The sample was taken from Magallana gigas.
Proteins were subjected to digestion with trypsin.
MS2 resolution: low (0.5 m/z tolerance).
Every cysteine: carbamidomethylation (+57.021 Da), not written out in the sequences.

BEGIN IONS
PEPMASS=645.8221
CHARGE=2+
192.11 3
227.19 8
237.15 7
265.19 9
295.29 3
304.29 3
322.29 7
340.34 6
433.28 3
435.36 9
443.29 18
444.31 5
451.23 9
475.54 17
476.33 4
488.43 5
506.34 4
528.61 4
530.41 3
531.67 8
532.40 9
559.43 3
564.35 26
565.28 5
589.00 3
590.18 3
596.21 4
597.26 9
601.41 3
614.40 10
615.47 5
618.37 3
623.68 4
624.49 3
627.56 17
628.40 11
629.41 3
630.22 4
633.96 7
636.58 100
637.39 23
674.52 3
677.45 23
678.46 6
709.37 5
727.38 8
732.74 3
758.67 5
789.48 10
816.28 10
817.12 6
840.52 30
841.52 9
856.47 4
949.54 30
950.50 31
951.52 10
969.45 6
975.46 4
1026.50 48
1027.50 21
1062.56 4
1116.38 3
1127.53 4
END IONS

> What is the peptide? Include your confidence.
YTGEYIELFR
Certainty: high

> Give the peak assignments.
237.15 = a2, 265.19 = b2, 433.28 = b4-18, 435.36 = y3, 451.23 = b4, 564.35 = y4, 565.28 = y4 13C, 596.21 = b5-18, 614.40 = b5, 615.47 = b5 13C, 636.58 = prec-18^2+, 677.45 = y5, 678.46 = y5 13C, 709.37 = b6-18, 727.38 = b6, 840.52 = y6, 841.52 = y6 13C, 856.47 = b7, 1026.50 = y8, 1027.50 = y8 13C, 1127.53 = y9

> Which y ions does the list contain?
y3, y4, y5, y6, y8 and y9.

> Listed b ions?
b2, b4, b5, b6 and b7.

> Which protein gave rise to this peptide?
Heat shock 70 kDa protein 12B (A0A8W8KW17), residues 316 to 325 (other genes whose proteins hold it: 3).